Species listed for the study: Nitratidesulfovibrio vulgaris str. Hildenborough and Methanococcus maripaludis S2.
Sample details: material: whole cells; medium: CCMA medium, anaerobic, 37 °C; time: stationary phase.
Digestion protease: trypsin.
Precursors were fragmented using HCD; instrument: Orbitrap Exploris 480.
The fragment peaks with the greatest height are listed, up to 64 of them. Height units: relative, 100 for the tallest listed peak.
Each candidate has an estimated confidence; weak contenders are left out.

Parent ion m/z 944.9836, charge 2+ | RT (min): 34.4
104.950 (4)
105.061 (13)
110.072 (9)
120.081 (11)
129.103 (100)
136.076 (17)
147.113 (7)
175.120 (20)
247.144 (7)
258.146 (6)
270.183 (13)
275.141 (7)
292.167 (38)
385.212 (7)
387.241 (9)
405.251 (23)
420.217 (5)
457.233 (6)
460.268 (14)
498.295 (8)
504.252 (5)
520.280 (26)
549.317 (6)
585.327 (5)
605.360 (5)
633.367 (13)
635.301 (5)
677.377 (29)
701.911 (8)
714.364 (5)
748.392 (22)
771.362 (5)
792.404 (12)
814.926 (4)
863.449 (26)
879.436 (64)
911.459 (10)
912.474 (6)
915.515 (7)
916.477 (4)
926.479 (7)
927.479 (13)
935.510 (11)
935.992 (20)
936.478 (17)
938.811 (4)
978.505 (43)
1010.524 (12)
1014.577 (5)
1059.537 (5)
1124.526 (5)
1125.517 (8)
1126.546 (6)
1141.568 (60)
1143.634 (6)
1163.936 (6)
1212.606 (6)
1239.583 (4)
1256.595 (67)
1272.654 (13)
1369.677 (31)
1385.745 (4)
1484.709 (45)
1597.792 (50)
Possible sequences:
1) YKLDLDYVSDQNFLR, probability 0.99
Monoisotopic mass: 1887.9367 Da
Mass error: +8.4 ppm
Intensity explained: 62%
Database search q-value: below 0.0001
Protein match: Organic solvent tolerance protein, putative (DVU_0954, Q72DH5)
Position in protein: 311-325
Species: Nitratidesulfovibrio vulgaris
Measured neutral mass: 1887.953 Da
Annotated peaks: 120.081 [Imm-F], 136.076 [Imm-Y], 175.120 [y1], 275.141 [b2-NH3], 292.167 [b2], 387.241 [b3-H2O], 405.251 [b3], 457.233 [internal LDLD], 520.280 [b4], 549.317 [y4], 633.367 [b5], 677.377 [y5], 748.392 [b6], 792.404 [y6], 863.449 [y14 2+], 879.436 [y7], 911.459 [b7], 978.505 [y8], 1010.524 [b8], 1141.568 [y9], 1256.595 [y10], 1369.677 [y11], 1484.709 [y12], 1597.792 [y13]